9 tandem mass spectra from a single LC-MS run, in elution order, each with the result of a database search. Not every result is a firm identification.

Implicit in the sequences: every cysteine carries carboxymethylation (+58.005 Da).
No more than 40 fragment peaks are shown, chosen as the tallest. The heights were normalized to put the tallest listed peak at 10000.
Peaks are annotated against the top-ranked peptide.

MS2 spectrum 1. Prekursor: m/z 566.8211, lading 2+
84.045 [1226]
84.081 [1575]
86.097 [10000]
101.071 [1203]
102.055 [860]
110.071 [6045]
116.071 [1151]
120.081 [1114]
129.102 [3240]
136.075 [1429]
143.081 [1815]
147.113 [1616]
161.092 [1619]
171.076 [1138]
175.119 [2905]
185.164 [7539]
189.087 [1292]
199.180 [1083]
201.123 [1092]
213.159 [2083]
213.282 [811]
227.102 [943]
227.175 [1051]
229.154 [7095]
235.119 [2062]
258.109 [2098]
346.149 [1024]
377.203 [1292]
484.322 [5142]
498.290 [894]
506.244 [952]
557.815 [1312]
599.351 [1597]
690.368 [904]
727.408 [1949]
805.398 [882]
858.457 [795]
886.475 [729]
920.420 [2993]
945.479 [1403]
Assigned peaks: [(229.154, "y2"), (498.290, "y9++"), (235.119, "b2"), (346.149, "b3-H2O"), (886.475, "b8-H2O"), (557.815, "precursor-H2O++"), (84.045, "imm(E-H2O)"), (84.081, "imm(K-NH3)"), (86.097, "imm(L/I)"), (102.055, "imm(E)"), (110.071, "imm(H)")]
Putative peptide: HPELTKPTPL 0.45

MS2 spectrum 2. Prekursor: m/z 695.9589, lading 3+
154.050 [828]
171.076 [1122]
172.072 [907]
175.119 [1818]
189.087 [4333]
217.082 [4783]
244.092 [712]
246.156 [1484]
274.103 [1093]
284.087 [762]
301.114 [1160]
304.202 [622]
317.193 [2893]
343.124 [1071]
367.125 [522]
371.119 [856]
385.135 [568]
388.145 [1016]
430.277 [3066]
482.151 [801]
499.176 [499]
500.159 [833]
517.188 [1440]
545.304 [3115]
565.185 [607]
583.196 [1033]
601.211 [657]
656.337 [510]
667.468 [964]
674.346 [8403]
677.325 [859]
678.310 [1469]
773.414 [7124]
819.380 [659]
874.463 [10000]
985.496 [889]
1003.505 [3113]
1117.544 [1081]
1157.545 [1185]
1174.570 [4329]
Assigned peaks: [(175.119, "y1")]
Putative peptide: YGDGGSSFQSTTGHCVHMR with an M+1 precursor 0.50

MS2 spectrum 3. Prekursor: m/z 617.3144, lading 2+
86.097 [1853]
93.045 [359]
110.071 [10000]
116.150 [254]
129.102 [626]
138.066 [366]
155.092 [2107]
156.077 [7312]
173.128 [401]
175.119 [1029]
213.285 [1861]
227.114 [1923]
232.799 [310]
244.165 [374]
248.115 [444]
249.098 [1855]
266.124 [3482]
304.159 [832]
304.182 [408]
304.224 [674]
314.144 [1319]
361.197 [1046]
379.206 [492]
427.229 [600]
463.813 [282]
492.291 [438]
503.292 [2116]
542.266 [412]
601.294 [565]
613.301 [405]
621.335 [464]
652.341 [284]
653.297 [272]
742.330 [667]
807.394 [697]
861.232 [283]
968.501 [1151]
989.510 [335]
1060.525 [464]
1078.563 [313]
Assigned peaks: [(156.077, "y1"), (227.114, "y2"), (314.144, "y3"), (427.229, "y4"), (542.266, "y5"), (613.301, "y6"), (742.330, "y7"), (968.501, "y9"), (266.124, "b2"), (379.206, "b3"), (492.291, "b4"), (621.335, "b5"), (807.394, "b7"), (1078.563, "b10"), (138.066, "y1-H2O"), (248.115, "b2-H2O"), (249.098, "b2-NH3"), (361.197, "b3-H2O"), (989.510, "b9-H2O"), (1060.525, "b10-H2O"), (86.097, "imm(L/I)"), (110.071, "imm(H)")]
Putative peptide: HQLLEADISAH 0.99

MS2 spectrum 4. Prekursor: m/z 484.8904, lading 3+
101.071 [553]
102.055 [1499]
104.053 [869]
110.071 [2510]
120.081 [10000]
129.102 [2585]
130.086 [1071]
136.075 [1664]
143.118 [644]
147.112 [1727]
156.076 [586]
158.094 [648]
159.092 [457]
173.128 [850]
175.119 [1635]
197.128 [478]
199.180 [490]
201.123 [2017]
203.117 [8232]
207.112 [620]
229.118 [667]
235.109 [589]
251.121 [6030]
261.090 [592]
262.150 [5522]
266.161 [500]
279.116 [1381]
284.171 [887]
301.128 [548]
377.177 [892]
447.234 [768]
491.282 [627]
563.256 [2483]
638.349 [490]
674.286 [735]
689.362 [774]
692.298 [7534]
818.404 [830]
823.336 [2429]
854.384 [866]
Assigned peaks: [(147.112, "y1"), (284.171, "y2"), (447.234, "y3"), (689.362, "y5"), (818.404, "y6"), (229.118, "b2"), (129.102, "y1-H2O"), (130.086, "y1-NH3"), (266.161, "y2-H2O"), (201.123, "a2"), (102.055, "imm(E)"), (110.071, "imm(H)"), (120.081, "imm(F)"), (136.075, "imm(Y)")]
Putative peptide: VEGDSFEEIYHK 0.90

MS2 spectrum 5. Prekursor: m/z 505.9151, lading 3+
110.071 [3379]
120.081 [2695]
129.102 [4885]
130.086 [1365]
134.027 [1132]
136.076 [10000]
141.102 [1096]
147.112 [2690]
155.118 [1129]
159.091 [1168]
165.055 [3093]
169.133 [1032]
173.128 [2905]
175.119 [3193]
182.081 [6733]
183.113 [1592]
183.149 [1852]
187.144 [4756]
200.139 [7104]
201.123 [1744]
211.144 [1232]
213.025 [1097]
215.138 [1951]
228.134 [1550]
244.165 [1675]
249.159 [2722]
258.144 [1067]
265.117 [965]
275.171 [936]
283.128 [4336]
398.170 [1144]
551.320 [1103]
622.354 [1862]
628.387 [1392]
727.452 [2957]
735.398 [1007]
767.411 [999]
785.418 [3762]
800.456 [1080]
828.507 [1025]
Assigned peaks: [(175.119, "y1")]
Putative peptide: EECRDRAVARPR 0.20; or AQIM[Oxidation]LCGEITHPK with an M+1 precursor 0.15
The evidence is split between these peptides.

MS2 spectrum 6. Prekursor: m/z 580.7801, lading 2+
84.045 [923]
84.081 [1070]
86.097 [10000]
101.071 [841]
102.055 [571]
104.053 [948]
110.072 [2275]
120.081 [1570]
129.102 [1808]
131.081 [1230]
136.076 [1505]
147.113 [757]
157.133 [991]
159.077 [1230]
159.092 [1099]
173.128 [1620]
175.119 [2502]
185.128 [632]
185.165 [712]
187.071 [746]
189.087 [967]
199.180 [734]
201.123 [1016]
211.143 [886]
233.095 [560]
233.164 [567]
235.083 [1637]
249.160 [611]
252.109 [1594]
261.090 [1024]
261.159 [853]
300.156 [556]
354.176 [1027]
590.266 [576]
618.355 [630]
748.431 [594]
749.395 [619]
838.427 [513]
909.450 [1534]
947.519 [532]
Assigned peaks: [(175.119, "y1"), (748.431, "y6"), (909.450, "y7"), (252.109, "b2"), (235.083, "b2-NH3"), (157.133, "internal AL-CO"), (185.128, "internal AL"), (84.045, "imm(E-H2O)"), (86.097, "imm(L/I)"), (102.055, "imm(E)"), (110.072, "imm(H)"), (120.081, "imm(F)")]
Putative peptide: NHCEFALLR 0.60

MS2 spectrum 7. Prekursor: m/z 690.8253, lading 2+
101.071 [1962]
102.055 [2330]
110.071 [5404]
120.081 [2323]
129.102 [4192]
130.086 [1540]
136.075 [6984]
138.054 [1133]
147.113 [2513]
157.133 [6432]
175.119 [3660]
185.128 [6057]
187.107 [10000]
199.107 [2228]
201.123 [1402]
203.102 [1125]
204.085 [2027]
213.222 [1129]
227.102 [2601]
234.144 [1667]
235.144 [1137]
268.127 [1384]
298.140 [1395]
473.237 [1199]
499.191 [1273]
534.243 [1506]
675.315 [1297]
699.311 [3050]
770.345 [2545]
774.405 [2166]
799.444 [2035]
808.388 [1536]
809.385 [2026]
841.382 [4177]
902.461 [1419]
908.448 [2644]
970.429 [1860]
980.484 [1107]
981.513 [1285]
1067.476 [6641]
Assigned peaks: [(175.119, "y1"), (499.191, "y3"), (699.311, "y5"), (770.345, "y6"), (841.382, "y7"), (970.429, "y8"), (1067.476, "y9"), (534.243, "y9++"), (185.128, "b2"), (157.133, "a2"), (199.107, "internal EP-CO"), (201.123, "internal SI"), (227.102, "internal EP"), (298.140, "internal PEA"), (102.055, "imm(E)"), (136.075, "imm(Y)")]
Putative peptide: ALEPEAASIYCR 0.99

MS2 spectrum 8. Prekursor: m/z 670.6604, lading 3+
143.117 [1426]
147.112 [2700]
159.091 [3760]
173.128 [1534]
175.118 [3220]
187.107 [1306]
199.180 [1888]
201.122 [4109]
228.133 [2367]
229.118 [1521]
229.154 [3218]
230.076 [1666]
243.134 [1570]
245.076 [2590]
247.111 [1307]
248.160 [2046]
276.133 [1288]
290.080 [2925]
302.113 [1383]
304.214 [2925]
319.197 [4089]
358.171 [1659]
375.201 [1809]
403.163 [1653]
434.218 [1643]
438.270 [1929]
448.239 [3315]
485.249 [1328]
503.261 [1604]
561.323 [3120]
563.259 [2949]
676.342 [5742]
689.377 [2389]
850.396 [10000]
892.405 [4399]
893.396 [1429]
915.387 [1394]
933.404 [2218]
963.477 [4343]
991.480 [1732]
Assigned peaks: [(147.112, "y1"), (248.160, "y2"), (319.197, "y3"), (448.239, "y4"), (561.323, "y5"), (689.377, "y6"), (850.396, "y7"), (963.477, "y8"), (276.133, "b2"), (375.201, "b3"), (503.261, "b4"), (933.404, "b7"), (358.171, "b3-NH3"), (485.249, "b4-H2O"), (228.133, "internal VQ"), (243.134, "internal EL"), (245.076, "internal DE"), (290.080, "internal CQ"), (302.113, "internal WD"), (403.163, "internal LCQ"), (159.091, "imm(W)")]
Putative peptide: QFVQWDELLCQLEATK with an M+1 precursor 0.99

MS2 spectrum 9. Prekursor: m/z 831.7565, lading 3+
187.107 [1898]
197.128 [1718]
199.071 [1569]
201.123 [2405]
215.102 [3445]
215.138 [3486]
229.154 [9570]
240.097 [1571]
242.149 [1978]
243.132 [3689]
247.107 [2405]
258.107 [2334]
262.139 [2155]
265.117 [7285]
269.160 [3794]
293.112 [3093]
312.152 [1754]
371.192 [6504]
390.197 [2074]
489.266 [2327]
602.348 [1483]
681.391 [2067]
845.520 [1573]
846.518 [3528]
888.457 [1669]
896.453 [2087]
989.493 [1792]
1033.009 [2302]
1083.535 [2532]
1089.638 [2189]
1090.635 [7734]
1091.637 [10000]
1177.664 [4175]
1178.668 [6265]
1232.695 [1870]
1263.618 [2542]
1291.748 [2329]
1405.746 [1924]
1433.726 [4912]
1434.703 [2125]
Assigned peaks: [(262.139, "y2"), (390.197, "y3"), (489.266, "y4"), (602.348, "y5"), (896.453, "y15++"), (989.493, "y16++"), (1033.009, "y17++"), (1083.535, "y18++"), (215.102, "b2"), (187.107, "a2")]
Putative peptide: VDITSWYDGVREELEVLVQDK 0.90

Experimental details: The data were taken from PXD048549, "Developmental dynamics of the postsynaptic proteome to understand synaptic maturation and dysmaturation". The study's record names Callithrix jacchus and Mus musculus. The study tracks how the protein composition of the postsynaptic density changes during brain development in mice (2 to 12 weeks) and common marmosets (0 to 24 months) using label-free proteomics of purified postsynaptic density fractions. This dataset holds a single marmoset brain run, so it supports no within-dataset comparison. Digestion: trypsin. The fragmentation method was HCD, and the measurements were made on Q Exactive HF-X.